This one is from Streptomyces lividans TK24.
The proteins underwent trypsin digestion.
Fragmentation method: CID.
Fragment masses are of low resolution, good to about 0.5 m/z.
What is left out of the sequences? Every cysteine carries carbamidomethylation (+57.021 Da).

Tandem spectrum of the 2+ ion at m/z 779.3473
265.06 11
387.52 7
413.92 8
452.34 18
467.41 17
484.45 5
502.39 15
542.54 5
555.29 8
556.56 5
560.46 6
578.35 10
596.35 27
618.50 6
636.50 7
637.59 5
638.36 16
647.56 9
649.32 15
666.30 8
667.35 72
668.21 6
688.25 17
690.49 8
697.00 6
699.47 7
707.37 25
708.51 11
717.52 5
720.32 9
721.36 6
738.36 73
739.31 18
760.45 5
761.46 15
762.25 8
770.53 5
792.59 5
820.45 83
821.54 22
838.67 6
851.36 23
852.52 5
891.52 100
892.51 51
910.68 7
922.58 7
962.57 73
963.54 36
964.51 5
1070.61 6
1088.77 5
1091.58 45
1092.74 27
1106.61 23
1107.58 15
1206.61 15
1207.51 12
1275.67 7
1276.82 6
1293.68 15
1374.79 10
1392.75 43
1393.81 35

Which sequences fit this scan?
AAHGDPSALAAEDSVM(+15.99), probability 99%

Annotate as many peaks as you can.
y4+: 467.41
y5+: 596.35
y6+: 667.35
y7+: 738.36
y8+: 851.36
y9+: 922.58
y11+: 1106.61
b5+: 452.34
b7+: 636.50
b8+: 707.37
b9+: 820.45
b10+: 891.52
b11+: 962.57
b12+: 1091.58
b13+: 1206.61
b14+: 1293.68
b14++: 647.56
b15+: 1392.75
b15++: 697.00
y5-H2O+: 578.35
y6-H2O+: 649.32
y7-H2O+: 720.32
y14-H2O++: 699.47
b7-H2O+: 618.50
b14-H2O+: 1275.67
b15-H2O+: 1374.79
a9+: 792.59
prec-H2O++: 770.53
y6+ iso1: 668.21
y7+ iso1: 739.31
b9+ iso1: 821.54
y8+ iso1: 852.52
b10+ iso1: 892.51
b11+ iso1: 963.54
b12+ iso1: 1092.74
y11+ iso1: 1107.58
b13+ iso1: 1207.51
b14-H2O+ iso1: 1276.82
b15+ iso1: 1393.81